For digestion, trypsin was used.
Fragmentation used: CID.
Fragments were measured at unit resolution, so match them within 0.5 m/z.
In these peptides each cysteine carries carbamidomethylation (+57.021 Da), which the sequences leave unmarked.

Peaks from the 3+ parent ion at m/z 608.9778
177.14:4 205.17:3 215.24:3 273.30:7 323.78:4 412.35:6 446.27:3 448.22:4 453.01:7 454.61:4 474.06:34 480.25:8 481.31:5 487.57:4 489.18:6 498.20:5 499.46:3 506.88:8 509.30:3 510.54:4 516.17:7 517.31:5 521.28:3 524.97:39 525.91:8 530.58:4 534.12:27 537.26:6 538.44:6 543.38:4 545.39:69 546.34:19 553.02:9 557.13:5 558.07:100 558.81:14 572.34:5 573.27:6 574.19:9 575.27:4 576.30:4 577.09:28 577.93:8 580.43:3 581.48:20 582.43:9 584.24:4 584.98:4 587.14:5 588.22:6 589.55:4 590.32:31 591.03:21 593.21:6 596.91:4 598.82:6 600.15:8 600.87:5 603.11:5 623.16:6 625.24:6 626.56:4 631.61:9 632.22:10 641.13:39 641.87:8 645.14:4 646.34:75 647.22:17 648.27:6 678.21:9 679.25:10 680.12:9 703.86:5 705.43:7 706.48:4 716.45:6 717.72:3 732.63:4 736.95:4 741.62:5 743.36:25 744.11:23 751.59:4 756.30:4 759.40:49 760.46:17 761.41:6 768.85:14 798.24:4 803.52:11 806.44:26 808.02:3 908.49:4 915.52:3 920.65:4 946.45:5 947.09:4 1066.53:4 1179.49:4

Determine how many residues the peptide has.
It contains 19 residues.

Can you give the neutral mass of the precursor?
The value is 1823.912 Da, the product of (m/z − 1.00728) and 3.

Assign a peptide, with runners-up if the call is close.
1. SGGSRSFSAASAITPSVSR [very high, 99%]

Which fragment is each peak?
448.22 is y4; 524.97 is b12-H2O 2+; 534.12 is b12 2+; 545.39 is y5; 546.34 is y5 iso1; 574.19 is y12 2+ or y18-H2O 3+; 581.48 is b13-H2O 2+; 590.32 is b13 2+; 632.22 is b14-H2O 2+ or b14-NH3 2+; 641.13 is b14 2+; 646.34 is y6; 679.25 is b7; 759.40 is y7; 760.46 is y7 iso1; 768.85 is y15 2+; 803.52 is y16-H2O 2+; 908.49 is b10; 1066.53 is b12; 1179.49 is b13

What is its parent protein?
Keratin, type II cytoskeletal 5 (Krt5, Q922U2), residues 11 to 29.